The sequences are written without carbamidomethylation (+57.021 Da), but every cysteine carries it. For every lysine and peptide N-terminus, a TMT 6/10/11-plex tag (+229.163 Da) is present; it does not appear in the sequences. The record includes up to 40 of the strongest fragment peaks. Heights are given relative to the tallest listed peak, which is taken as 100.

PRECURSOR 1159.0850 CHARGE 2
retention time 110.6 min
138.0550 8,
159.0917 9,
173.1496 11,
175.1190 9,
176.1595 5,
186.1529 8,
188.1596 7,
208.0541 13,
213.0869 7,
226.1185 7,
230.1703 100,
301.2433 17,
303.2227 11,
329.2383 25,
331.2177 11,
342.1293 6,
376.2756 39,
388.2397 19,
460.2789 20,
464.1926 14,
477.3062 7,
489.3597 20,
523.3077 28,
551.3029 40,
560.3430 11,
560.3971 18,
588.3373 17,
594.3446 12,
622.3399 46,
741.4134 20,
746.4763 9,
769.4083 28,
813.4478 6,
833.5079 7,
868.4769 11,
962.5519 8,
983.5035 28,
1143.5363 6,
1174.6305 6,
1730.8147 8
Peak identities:
- y1+, 376.2756
- y2+, 489.3597
- y3+, 560.3971
- y4+, 746.4763
- y5+, 833.5079
- y6+, 962.5519
- y8+, 1174.6305
- b1+, 331.2177
- b2+, 388.2397
- b3+, 551.3029
- b4+, 622.3399
- b5+, 769.4083
- b6+, 868.4769
- b7+, 983.5035
- b8+, 1143.5363
- a1+, 303.2227
- a3+, 523.3077
- a4+, 594.3446
- a5+, 741.4134
- internal-PD, 213.0869
- internal-PDE, 342.1293
- imm(W), 159.0917
- whole tag, 230.1703
Putative peptide: TGYAFVDCPDESWALK - 99%
Elemental formula: C100[13C]8H159N21[15N]2O31S
Calculated mass: 2316.1502 Da
Mass error: +2.3 ppm
Share of listed intensity explained: 72%
Backbone bonds with an ion: 14 of 15
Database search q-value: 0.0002
Protein: Insulin-like growth factor 2 mRNA-binding protein 3 (IGF2BP3, O00425)
Location: 37-52
Organism: Homo sapiens
Measured neutral mass: 2316.155 Da
Order not shown by the fragments: P9-D10

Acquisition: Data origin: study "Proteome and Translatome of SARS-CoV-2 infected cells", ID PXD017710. The biological material was derived from Homo sapiens. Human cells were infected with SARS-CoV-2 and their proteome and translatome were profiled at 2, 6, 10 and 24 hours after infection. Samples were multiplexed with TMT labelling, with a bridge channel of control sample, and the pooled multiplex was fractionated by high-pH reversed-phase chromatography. The sample: run type: fraction series; material: cells; fraction: 4. The digest was prepared with trypsin. How were the spectra acquired? On Q Exactive HF, using HCD.